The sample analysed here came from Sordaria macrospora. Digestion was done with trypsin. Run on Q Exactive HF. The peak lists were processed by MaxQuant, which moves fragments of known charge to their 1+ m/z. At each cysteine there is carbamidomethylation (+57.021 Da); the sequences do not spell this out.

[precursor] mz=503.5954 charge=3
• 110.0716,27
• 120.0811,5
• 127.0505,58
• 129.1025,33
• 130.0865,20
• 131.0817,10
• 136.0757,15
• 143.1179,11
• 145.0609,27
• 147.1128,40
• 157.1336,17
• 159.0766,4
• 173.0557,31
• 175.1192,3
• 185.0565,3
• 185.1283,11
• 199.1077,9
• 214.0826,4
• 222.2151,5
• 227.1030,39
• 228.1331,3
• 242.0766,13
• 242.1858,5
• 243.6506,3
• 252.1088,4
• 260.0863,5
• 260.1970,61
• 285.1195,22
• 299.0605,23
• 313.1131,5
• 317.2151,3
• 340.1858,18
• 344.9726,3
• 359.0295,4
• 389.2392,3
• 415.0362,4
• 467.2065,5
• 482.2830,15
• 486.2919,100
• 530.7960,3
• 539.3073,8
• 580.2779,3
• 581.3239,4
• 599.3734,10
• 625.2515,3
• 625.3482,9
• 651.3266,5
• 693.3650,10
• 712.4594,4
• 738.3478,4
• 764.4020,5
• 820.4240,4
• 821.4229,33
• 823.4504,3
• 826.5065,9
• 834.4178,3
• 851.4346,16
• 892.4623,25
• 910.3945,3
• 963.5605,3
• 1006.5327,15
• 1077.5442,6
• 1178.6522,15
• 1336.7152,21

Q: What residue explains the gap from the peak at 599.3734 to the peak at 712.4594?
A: Observed 113.0860, residue mass 113.0841, matched to leucine or isoleucine (L/I).

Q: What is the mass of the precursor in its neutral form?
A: Applying (m/z − 1.00728) × 3 yields 1507.764 Da.

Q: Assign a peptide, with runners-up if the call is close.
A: {"GDSATNHNLLPEIK": "very high"}

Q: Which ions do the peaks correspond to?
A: 110.0716 H immonium, 129.1025 y1-H2O, 130.0865 y1-NH3, 131.0817 int SA-CO, 145.0609 a2, 147.1128 y1, 159.0766 int SA, 173.0557 b2, 199.1077 int PE-CO, 227.1030 int PE, 228.1331 int NL, 242.0766 b3-H2O, 242.1858 y2-H2O, 243.6506 y4^2, 252.1088 int NH, 260.0863 b3, 260.1970 y2, 313.1131 b4-H2O, 340.1858 int LPE, 389.2392 y3, 482.2830 y8^2, 486.2919 y4, 530.7960 y9-NH3^2, 539.3073 y9^2, 599.3734 y5, 625.3482 y11^2, 712.4594 y6, 826.5065 y7, 910.3945 b9, 963.5605 y8, 1178.6522 y10, 1336.7152 y12

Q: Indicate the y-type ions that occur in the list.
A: y1, y2, y3, y4, y5, y6, y7, y8, y9, y10, y11 and y12.

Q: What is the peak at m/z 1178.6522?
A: The identity of the m/z 1178.6522 peak is y10: the last 10 residues (TNHNLLPEIK), charge 1+.

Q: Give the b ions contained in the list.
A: b2, b3 and b9.